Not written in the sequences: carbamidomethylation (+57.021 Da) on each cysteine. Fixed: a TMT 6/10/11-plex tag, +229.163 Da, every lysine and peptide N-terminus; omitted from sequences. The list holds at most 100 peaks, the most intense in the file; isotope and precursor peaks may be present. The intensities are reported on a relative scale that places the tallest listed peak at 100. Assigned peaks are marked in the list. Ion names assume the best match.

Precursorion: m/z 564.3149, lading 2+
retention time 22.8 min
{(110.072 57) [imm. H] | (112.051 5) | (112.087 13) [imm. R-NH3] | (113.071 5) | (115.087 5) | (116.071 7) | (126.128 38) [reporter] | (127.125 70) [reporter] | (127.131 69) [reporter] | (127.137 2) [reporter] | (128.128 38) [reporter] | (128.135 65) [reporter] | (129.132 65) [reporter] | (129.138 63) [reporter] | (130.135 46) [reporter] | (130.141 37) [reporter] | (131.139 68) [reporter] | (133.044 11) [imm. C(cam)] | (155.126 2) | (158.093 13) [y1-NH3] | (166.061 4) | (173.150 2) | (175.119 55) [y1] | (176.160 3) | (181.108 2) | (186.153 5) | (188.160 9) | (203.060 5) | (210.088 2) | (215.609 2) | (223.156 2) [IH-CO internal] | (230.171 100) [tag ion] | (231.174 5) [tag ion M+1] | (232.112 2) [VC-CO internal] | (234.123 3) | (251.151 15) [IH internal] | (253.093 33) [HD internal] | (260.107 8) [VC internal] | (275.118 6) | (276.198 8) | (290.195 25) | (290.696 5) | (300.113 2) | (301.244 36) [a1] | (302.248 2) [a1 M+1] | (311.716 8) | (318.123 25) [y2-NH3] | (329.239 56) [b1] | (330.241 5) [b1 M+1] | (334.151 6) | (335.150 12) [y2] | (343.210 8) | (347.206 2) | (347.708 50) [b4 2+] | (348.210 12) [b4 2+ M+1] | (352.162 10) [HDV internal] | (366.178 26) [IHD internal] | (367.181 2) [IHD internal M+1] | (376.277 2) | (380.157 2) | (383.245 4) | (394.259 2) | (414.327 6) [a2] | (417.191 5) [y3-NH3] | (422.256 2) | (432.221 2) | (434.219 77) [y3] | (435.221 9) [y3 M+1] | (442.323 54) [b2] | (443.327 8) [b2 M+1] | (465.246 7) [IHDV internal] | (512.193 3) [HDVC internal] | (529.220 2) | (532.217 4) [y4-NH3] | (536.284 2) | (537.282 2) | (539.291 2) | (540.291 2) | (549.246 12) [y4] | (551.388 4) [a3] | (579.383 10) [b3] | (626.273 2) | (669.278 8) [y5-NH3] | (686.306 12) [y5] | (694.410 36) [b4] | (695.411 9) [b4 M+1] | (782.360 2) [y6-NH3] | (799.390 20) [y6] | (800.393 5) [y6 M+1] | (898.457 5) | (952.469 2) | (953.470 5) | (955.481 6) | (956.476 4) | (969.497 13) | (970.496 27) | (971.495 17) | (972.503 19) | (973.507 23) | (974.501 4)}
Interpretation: VIHDVCR - very high
Chemical formula: C45[13C]4H83N14[15N]O13S; Theoretical neutral mass: 1126.6120 Da; Explained intensity: 83%; Bonds covered: 6 of 6; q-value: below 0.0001; Protein match: Fibrillin-1 (Fbn1, Q61554); Protein's organism: Mus musculus; Precursor neutral mass: 1126.615 Da; Order taken from the database: none

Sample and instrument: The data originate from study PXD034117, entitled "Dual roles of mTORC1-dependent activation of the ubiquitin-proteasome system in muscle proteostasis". The sample material stems from Mus musculus. Proteomics of mouse muscle with chronic mTORC1 stimulation through muscle-specific Tsc1 deletion, with or without PKB/Akt stimulation, compared with controls. The study tests how mTORC1 drives ubiquitin-proteasome system stimulation and muscle atrophy. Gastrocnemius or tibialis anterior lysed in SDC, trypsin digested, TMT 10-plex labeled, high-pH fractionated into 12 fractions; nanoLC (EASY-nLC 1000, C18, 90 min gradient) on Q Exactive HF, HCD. The sample: material: skeletal muscle. Enzymatic digestion was performed using trypsin. Acquisition was done on Q Exactive HF.